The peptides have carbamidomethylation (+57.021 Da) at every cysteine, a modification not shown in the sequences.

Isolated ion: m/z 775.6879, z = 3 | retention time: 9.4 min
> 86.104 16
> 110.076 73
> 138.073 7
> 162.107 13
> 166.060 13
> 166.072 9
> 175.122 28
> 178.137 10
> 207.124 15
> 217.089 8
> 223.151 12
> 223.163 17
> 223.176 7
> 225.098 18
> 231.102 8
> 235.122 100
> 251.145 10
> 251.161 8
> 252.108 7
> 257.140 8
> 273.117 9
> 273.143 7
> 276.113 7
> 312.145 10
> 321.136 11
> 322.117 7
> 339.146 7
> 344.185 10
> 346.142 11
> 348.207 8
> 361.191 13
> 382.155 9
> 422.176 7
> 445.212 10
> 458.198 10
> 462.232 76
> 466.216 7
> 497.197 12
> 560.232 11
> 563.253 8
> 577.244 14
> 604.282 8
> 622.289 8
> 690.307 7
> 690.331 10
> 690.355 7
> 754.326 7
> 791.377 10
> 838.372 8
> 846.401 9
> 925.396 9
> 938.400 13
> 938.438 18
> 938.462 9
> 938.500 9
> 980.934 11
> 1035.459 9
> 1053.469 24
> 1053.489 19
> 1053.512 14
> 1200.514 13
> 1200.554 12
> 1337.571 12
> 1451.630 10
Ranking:
- PHIQSSHSNHFDFTIDTADR (0.99)
Modified residues: none; Molecular formula: C100H145N31O34; Precursor mass error: -6.5 ppm; Intensity explained: 52%; Bonds covered: 15 of 19; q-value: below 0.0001; Stretches of unproven order: P1-H2, H7-S8, A18-D19
Peak identities: 175.122: y1 | 207.124: a2 | 223.151: int. HI-CO | 225.098: int. SH | 235.122: b2 | 251.145: int. HI | 252.108: int. NH | 273.117: y2-NH3 | 273.143: b5-H2O(2+) | 339.146: int. HSN | 348.207: b3 | 361.191: y3 | 445.212: y4-NH3 | 462.232: y4 | 560.232: y5-NH3 | 563.253: b10(2+) | 577.244: y5 | 690.331: y6 | 791.377: y7 | 838.372: y14(2+) | 925.396: y16(2+) | 938.462: y8 | 980.934: y17-NH3(2+) | 1035.459: y9-H2O | 1053.489: y9 | 1200.554: y10 | 1337.571: y11 | 1451.630: y12

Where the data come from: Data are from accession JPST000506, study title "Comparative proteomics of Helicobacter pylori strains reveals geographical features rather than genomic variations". Conditions of this sample: organism: Helicobacter pylori. Digestion was done with trypsin.